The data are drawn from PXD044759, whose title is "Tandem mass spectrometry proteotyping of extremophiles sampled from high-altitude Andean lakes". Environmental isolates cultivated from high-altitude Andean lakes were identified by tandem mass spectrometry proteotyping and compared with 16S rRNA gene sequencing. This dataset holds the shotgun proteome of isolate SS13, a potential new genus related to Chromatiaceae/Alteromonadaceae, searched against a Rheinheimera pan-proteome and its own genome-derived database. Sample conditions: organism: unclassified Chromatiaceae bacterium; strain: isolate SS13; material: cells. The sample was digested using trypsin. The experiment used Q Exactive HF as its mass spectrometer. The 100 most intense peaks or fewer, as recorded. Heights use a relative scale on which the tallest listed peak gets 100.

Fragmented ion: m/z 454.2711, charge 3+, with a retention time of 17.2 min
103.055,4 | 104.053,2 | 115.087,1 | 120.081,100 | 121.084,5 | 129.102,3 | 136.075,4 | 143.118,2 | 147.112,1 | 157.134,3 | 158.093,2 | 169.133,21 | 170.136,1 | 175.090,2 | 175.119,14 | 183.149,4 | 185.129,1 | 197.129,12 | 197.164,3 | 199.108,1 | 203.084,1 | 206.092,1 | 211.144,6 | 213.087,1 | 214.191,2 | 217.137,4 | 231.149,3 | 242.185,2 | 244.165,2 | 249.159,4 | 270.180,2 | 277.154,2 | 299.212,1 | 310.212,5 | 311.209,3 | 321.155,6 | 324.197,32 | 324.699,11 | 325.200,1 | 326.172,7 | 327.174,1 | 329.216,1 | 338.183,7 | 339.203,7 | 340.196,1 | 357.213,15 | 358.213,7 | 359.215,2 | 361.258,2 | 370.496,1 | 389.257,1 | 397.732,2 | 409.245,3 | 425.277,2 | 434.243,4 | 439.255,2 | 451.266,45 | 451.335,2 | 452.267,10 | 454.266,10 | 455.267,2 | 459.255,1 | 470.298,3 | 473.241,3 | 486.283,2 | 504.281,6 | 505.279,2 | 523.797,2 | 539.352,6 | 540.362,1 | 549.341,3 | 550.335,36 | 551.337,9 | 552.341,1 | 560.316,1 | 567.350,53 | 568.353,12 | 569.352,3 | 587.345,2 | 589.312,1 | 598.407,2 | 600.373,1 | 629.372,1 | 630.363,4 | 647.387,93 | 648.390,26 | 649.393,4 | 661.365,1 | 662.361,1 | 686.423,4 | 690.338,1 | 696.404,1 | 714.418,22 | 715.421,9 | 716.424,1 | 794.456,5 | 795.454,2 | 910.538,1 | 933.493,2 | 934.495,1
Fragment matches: 175.12 y1 +R, 338.18 y2 +Y, 451.27 y3 +L, 550.34 y4 +V, 647.39 y5 +P, 324.20 y5++, 794.46 y6 +F, 397.73 y6++, 560.32 y9++ +DPL, 242.19 b2 +KL, 357.21 b3 +D, 567.35 b5 +PL, 714.42 b6 +F, 910.54 b8 +PV, 158.09 y1-NH3, 321.16 y2-NH3, 434.24 y3-NH3, 630.36 y5-NH3, 339.20 b3-H2O, 549.34 b5-H2O, 696.40 b6-H2O, 214.19 a2, 329.22 a3, 539.35 a5, 686.42 a6, 169.13 internal-PV-CO, 183.15 internal-PL-CO, 197.13 internal-PV, 211.14 internal-PL, 213.09 internal-DP, 249.16 internal-LY-CO, 277.15 internal-LY, 310.21 internal-PVL, 326.17 internal-LDP, 358.21 internal-PLF, 439.26 internal-LDPL, 455.27 internal-PLFP, 473.24 internal-DPLF, 120.08 immonium F, 136.08 immonium Y, 121.08 immonium F M+1, 170.14 internal-PV-CO M+1, 324.70 y5++ M+1, 325.20 y5++ M+2, 327.17 internal-LDP M+1, 359.22 internal-PLF M+1, 452.27 y3 M+1, 551.34 y4 M+1, 552.34 y4 M+2, 568.35 b5 M+1, 569.35 b5 M+2, 648.39 y5 M+1, 649.39 y5 M+2, 715.42 b6 M+1, 716.42 b6 M+2, 795.45 y6 M+1
Candidate: KLDPLFPVLYR
Match probability: 99%
Chemical formula: C67H105N15O15; Precursor mass error: +0.0 ppm; Matched intensity: 88%; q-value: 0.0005; Order not fixed by the main ion series: K1-L2, P4-L5